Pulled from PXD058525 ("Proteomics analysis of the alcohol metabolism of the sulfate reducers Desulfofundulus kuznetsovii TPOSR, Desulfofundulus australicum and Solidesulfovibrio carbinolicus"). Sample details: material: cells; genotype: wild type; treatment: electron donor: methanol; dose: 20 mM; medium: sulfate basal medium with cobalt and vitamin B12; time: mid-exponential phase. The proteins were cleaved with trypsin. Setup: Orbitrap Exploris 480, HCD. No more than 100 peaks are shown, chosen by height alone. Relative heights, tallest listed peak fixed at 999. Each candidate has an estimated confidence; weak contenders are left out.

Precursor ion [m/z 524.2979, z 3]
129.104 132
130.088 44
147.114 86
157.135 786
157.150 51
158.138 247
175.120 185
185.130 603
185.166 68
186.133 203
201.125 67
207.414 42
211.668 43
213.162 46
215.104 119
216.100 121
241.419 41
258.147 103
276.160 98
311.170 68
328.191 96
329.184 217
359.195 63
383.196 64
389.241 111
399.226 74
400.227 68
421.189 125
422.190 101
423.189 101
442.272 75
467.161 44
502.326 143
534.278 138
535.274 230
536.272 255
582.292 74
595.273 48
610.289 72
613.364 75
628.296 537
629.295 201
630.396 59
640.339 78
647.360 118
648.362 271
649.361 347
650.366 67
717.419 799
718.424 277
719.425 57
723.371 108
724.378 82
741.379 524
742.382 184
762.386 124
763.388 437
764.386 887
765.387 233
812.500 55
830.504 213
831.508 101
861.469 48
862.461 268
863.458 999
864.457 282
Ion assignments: {"147.114": "y1", "276.160": "y2", "389.241": "y3", "502.326": "y4", "717.419": "y6", "830.504": "y7", "258.147": "b2", "359.195": "b3", "628.296": "b6", "741.379": "b7", "648.362": "b12(2+)", "129.104": "y1-H2O", "130.088": "y1-NH3", "613.364": "y5-NH3", "812.500": "y7-H2O", "610.289": "b6-H2O", "723.371": "b7-H2O", "329.184": "internal LSQ", "383.196": "internal PGDL", "442.272": "internal LLSQ", "629.295": "b6 M+1", "718.424": "y6 M+1", "719.425": "y6 M+2", "724.378": "b7-H2O M+1", "742.382": "b7 M+1", "831.508": "y7 M+1"}
Candidate: KETPGDLLSQLIEK
Est. probability: 99%
Modifications: none
Elemental formula: C69H119N17O24
Intensity explained: 37%
Bonds covered: 9 of 13
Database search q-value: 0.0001
Protein match: Cell entry protein (C3Y92_05460, A0A4P6HNJ0)
Residues whose order the peaks leave open: K1-E2, P4-D6, S9-Q10
Looks chimeric with: ALVDLIMDR, 2+, precursor 523.29. Ions: y1 175.120, b2 185.130, b4 399.226, y3 421.189, y4 534.278, y5 647.360, y6 762.386